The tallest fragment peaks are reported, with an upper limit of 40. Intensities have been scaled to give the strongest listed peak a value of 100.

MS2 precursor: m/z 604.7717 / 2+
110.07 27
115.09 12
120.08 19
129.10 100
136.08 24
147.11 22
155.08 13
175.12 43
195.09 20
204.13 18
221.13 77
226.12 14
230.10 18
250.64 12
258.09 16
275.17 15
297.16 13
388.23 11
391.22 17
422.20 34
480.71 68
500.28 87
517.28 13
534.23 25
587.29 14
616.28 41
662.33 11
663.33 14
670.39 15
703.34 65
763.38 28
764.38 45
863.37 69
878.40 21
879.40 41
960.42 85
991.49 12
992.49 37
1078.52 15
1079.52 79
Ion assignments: 960.42 = y9 | 221.13 = a2 | 863.37 = y8 | 480.71 = y9(2+) | 703.34 = y7 | 175.12 = y1 | 120.08 = immonium F | 517.28 = y5 | 388.23 = y4
Top candidate: TFPC[Carbamidomethyl]GEEAAAR (prob. 0.99)
Mods: carbamidomethylation on C4; Chemical formula: C50H77N15O18S; Calculated mass: 1207.5292 Da; Precursor mass error: -0.3 ppm; Protein match: 182 kDa tankyrase-1-binding protein (Tnks1bp1, P58871); Position in protein: 403-413; Taxon: Mus musculus; Order not shown by the fragments: T1-F2, G5-E6

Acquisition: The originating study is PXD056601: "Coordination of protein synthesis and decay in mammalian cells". The sample material stems from Mus musculus. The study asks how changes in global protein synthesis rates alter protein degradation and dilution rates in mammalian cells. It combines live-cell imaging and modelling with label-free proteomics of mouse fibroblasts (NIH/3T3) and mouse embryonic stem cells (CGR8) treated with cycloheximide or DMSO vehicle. Digestion enzyme: trypsin. Measured on Orbitrap Exploris 480 (HCD).